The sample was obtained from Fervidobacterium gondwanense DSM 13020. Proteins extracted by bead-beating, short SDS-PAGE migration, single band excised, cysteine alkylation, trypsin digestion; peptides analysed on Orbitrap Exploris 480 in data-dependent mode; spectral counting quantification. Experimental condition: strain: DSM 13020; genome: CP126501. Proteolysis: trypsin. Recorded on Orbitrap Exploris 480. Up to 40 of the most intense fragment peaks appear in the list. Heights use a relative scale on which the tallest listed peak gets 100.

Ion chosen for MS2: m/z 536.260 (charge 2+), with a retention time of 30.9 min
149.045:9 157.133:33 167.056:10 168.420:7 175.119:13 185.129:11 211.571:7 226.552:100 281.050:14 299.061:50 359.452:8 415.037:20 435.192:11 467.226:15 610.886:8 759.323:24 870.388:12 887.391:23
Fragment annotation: 175.119 y1+ +R | 467.226 y3+ +YE | 887.391 y6+ +QYE | 185.129 b2+ +AL | 435.192 y6-H2O++ | 157.133 a2+
Interpretation: ALQYEYER
Reliability: 0.98
Modifications: none
Elemental formula: C48H70N12O16
Monoisotopic mass: 1070.5033 Da
Protein match: Aspartyl/glutamyl-tRNA(Asn/Gln) amidotransferase subunit B (gatB, A0A1M7SV58)
Protein's organism: Fervidobacterium gondwanense
Residues whose order the peaks leave open: A1-L2, Q3-E5, Y6-E7